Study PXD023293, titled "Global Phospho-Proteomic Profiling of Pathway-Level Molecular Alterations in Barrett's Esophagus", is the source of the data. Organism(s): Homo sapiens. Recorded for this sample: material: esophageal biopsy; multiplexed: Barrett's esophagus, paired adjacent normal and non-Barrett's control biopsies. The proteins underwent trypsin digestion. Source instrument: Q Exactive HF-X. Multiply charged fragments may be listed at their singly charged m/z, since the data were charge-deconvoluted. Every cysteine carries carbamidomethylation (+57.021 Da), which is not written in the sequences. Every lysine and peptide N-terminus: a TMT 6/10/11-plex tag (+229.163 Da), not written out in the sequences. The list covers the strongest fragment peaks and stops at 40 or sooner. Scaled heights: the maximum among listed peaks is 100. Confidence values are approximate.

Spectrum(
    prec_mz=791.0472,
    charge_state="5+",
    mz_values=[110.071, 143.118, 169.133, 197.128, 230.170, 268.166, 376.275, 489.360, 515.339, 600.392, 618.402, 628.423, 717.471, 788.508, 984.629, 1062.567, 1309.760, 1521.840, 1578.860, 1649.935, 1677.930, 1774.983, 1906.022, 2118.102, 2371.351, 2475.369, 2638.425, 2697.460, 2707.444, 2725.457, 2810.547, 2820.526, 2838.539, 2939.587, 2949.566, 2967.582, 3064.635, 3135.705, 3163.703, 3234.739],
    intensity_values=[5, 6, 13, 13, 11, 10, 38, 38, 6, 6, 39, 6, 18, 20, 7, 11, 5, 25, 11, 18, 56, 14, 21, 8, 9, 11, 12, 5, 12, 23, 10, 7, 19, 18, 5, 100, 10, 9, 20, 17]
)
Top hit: SVVLMSHLGRPDGVPMPDKYSLEPVAVELK
How sure: 99%
Mods: only the fixed ones
Molecular formula: C170[13C]12H299N40[15N]3O49S2
Calculated mass: 3950.1982 Da
Error: +0.4 ppm
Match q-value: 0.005
Protein: Phosphoglycerate kinase 1 (PGK1, P00558)
Residues whose order the peaks leave open: S1-V3, M5-R10, P11-D12, P17-D18
Annotated peaks: imm H = 110.071; int. VP-CO = 169.133; int. VP = 197.128; intact tag = 230.170; int. PVA = 268.166; y1 = 376.275; y2 = 489.360; b3 = 515.339; y3-H2O = 600.392; y3 = 618.402; b4 = 628.423; y4 = 717.471; y5 = 788.508; y7 = 984.629; b10 = 1309.760; b12 = 1521.840; b13 = 1578.860; a14 = 1649.935; b14 = 1677.930; b15 = 1774.983; b16 = 1906.022; b18 = 2118.102; b19 = 2475.369; b20 = 2638.425; a21 = 2697.460; b21-H2O = 2707.444; b21 = 2725.457; a22 = 2810.547; b22-H2O = 2820.526; b22 = 2838.539; a23 = 2939.587; b23-H2O = 2949.566; b23 = 2967.582; b24 = 3064.635; a25 = 3135.705; b25 = 3163.703; b26 = 3234.739